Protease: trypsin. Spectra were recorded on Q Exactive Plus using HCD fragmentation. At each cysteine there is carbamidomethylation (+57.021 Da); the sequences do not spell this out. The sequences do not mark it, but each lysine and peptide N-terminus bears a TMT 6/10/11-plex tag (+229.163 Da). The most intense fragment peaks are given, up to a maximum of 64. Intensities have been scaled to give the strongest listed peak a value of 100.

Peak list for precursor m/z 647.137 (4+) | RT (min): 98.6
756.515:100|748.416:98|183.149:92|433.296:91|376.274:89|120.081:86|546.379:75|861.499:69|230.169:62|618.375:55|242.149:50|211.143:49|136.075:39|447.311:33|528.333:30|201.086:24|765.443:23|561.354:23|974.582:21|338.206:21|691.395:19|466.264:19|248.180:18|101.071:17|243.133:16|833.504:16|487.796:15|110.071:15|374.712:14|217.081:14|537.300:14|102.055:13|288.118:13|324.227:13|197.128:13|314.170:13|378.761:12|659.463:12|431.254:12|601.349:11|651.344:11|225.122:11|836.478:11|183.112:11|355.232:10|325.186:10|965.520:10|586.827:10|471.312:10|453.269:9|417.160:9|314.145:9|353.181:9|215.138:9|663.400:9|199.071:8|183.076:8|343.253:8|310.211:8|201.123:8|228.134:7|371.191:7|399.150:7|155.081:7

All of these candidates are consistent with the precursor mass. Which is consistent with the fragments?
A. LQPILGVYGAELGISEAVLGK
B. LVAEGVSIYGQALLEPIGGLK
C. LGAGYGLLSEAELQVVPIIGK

It is C, LGAGYGLLSEAELQVVPIIGK. Per candidate, the matched b and y ions number 5 for A, 4 for B and 13 for C.

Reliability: near certain
Annotation: 101.071 (imm Q), 102.055 (imm E), 136.075 (imm Y), 183.076 (int(EA-18)), 183.112 (int(LS-18)), 183.149 (int(PI-28)), 197.128 (int(VP)), 199.071 (int(SE-18)), 201.086 (int(EA)), 201.123 (int(LS)), 211.143 (int(PI)), 215.138 (int(EL-28)), 217.081 (int(SE)), 225.122 (int(EL-18)), 228.134 (int(QV)), 230.169 (cleaved tag), 242.149 (int(LQ)), 243.133 (int(EL)), 288.118 (int(SEA)), 310.211 (int(VPI)), 314.170 (int(AEL)), 324.227 (int(PII)), 343.253 (b1), 353.181 (int(ELQ-18)), 371.191 (int(ELQ)), 376.274 (y1), 378.761 (y5^2), 417.160 (int(SEAE)), 433.296 (y2), 471.312 (b3), 528.333 (b4), 546.379 (y3), 659.463 (y4), 663.400 (a5), 691.395 (b5), 748.416 (b6), 756.515 (y5), 833.504 (a7), 861.499 (b7), 974.582 (b8)